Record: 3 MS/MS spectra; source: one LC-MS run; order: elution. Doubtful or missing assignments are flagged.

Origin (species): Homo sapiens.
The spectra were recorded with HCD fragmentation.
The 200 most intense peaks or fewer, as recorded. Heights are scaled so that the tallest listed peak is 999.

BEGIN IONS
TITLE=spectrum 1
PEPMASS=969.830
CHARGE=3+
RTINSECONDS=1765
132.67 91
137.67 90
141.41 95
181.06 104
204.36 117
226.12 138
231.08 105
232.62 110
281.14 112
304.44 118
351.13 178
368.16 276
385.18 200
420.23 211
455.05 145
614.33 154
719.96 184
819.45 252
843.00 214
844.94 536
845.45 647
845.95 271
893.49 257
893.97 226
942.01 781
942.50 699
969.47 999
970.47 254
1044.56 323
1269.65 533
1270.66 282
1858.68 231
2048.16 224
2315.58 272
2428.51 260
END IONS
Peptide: QQQQQQQQPPPPPQPQPQPPQPQPR
Conf.: 90%
Peaks accounted for:
942.01,y17++
942.50,y17++ M+1
845.45,y15++ M+1
844.94,y15++
1269.65,y11
1044.56,y9
1270.66,y11 M+1
368.16,b3-NH3
845.95,y15++ M+2
893.49,y16++
819.45,y7
420.23,int QPPP
385.18,b3
614.33,int PPPPPQ
226.12,int QP

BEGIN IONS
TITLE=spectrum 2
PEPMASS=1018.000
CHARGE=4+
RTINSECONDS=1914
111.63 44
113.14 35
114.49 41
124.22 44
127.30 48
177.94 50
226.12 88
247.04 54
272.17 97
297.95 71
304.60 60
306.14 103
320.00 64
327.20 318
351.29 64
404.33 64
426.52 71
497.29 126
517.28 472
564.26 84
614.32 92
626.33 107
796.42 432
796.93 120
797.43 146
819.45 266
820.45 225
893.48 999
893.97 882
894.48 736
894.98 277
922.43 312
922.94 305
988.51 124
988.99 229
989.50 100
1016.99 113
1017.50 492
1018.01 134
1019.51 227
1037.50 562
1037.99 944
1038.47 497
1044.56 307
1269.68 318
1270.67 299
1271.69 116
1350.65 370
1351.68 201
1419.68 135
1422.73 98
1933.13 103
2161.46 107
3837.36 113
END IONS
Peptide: none found

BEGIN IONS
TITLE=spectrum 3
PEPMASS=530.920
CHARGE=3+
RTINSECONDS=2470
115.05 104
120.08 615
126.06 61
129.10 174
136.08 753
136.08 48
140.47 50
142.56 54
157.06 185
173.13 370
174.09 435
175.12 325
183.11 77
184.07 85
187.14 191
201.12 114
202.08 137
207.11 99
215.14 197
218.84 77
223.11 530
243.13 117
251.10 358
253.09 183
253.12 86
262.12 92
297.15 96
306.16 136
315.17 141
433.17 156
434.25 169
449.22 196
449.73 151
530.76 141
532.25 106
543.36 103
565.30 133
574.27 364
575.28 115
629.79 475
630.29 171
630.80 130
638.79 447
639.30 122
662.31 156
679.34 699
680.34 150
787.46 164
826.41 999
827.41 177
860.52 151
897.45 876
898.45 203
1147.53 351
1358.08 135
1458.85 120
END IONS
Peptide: NSLESYAFNM[+15.9949]KATV
Conf.: 99%
Peaks accounted for:
826.41,y7
897.45,y8
136.08,imm(Y)
679.34,y6
120.08,imm(F)
223.11,int SY-CO
629.79,y11-H2O++
638.79,y11++
174.09,a2
574.27,y10++
251.10,int SY
1147.53,y10
898.45,y8 M+1
215.14,int LE-CO
449.22,y8++
827.41,y7 M+1
630.29,y11-H2O++ M+1
662.31,y6-NH3
449.73,y8++ M+1
680.34,y6 M+1
315.17,b3
202.08,b2
565.30,y5
639.30,y11++ M+1
243.13,int LE
201.12,y2-H2O
297.15,b3-H2O
262.12,int FN
184.07,b2-H2O